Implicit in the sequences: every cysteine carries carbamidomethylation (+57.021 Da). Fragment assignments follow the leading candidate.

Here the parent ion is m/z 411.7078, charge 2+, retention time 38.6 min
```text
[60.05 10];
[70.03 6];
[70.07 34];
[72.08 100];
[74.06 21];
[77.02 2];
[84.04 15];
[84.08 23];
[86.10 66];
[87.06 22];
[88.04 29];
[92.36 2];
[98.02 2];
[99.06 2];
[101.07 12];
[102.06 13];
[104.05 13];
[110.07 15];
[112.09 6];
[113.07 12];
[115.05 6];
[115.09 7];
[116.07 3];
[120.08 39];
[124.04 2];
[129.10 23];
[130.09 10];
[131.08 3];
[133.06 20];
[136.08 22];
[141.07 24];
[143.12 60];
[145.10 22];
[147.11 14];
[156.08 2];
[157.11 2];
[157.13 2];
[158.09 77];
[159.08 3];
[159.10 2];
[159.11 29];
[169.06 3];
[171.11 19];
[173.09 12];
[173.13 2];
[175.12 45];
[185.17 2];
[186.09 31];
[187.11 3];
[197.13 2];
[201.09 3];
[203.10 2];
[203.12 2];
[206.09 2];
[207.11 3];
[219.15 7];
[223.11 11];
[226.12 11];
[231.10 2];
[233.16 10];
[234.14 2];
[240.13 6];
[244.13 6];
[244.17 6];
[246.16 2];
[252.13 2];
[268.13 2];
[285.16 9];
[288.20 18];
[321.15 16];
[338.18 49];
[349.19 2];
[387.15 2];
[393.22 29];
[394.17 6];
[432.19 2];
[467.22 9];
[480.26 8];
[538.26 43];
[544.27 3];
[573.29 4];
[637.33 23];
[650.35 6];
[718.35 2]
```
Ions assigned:
175.12	y1 +R
338.18	y2 +Y
467.22	y3 +E
538.26	y4 +A
637.33	y5 +V
186.09	b2 +NA
285.16	b3 +V
157.11	y1-H2O
321.15	y2-NH3
169.06	b2-NH3
268.13	b3-NH3
87.06	a1
158.09	a2
72.08	V immonium
84.04	E-H2O immonium
102.06	E immonium
112.09	R-NH3 immonium
136.08	Y immonium
Sequence: NAVAEYR
Certainty: confident
Calculated monoisotopic mass: 821.4032 Da
Cleavages seen: 5 of 6
Precursor neutral mass: 821.401 Da

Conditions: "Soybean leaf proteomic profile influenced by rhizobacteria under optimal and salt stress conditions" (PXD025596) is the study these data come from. The sample was sourced from Glycine max. Sample conditions: material: leaf; setting: growth chamber, vermiculite; time: 28 days after planting. Digest: trypsin. For these measurements the instrument was Q Exactive HF.